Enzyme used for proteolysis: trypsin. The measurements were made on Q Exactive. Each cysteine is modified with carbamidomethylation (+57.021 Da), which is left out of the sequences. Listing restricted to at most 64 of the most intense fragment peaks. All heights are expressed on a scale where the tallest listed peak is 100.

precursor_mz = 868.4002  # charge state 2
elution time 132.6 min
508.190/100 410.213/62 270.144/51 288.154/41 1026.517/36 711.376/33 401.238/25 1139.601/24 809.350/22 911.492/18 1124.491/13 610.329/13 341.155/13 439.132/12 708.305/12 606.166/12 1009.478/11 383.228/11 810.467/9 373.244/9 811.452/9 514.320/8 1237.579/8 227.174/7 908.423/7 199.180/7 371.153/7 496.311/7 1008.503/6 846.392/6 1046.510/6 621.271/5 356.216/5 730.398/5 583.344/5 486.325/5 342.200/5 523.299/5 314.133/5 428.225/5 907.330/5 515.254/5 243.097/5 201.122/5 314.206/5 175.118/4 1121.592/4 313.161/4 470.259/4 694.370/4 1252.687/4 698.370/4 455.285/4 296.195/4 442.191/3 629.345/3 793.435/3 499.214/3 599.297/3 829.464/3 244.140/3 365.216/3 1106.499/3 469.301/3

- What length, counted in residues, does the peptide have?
  Residues: 15.

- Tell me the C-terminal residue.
  Arginine [R].

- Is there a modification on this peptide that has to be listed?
  Yes. On the peptide: phosphorylation on S13 and phosphorylation on S14.

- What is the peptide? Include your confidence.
  SSLLLDTVTSIPS(ph)S(ph)R
Probability: 0.98
Runners-up: none found

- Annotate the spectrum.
  m/z 175.118: y1
m/z 199.180: int(LL-CO)
m/z 201.122: int(SL)
m/z 227.174: int(LL)
m/z 244.140: y2-H3PO4
m/z 270.144: b3-H2O
m/z 288.154: b3
m/z 296.195: int(SLL-H2O)
m/z 314.206: int(SLL)
m/z 342.200: int(LLD)
m/z 373.244: a4
m/z 383.228: b4-H2O
m/z 401.238: b4
m/z 455.285: int(LLLD)
m/z 486.325: a5
m/z 496.311: b5-H2O
m/z 508.190: y4-H3PO4
m/z 514.320: b5
m/z 606.166: y4
m/z 621.271: y5-H3PO4
m/z 629.345: b6
m/z 708.305: y6-H3PO4
m/z 730.398: b7
m/z 809.350: y7-H3PO4
m/z 811.452: b8-H2O
m/z 829.464: b8
m/z 907.330: y7
m/z 908.423: y8-H3PO4
m/z 1124.491: y10-H3PO4
m/z 1237.579: y11-H3PO4

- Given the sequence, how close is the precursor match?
  Taking 868.3994 as the calculated m/z, the error equals +0.9 ppm.

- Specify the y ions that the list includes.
  y1, y4 and y7.